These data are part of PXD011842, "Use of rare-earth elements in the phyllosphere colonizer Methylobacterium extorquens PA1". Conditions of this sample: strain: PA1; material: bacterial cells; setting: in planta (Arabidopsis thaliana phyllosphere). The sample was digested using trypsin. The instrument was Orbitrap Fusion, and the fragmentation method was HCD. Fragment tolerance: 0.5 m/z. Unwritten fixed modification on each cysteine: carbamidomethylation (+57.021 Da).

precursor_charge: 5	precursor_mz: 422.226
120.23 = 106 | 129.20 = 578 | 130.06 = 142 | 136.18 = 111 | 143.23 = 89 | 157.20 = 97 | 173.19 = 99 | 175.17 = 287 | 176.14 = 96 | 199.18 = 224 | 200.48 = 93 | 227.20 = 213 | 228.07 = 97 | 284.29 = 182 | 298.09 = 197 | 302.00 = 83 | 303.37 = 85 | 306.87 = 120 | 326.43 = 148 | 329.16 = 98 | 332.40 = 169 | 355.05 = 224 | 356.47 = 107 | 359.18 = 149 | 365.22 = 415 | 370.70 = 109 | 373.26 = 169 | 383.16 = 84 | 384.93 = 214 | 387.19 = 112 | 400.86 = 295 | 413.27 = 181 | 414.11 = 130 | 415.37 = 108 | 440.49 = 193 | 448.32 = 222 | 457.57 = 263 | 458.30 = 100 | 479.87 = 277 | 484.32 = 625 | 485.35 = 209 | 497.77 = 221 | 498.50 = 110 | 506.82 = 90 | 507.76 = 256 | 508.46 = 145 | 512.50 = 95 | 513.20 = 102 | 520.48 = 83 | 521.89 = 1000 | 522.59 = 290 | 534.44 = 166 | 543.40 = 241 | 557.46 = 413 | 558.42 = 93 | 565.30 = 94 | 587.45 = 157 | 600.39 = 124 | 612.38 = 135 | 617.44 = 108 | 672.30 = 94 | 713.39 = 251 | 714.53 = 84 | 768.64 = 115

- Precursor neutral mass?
  2106.094 Da = 5 × (m/z − 1.00728).

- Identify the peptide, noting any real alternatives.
  WRDRDPSEAPEGVKPVIR
How sure: firm

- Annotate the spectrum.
  175.17,y_1
365.22,b_5^2
387.19,y_3
458.30,b_3
484.32,y_4
485.35,y_4 13C
497.77,y_9^2
521.89,b_8^2
557.46,b_9^2
612.38,y_5
768.64,y_7

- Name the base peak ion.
  m/z 521.89 = b_8^2; the first 8 residues (WRDRDPSE), charge 2+.

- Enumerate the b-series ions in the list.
  b3, b5, b8 and b9.

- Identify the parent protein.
  Glutamate--tRNA ligase 1 (gltX1, A9W910), residues 127 to 144.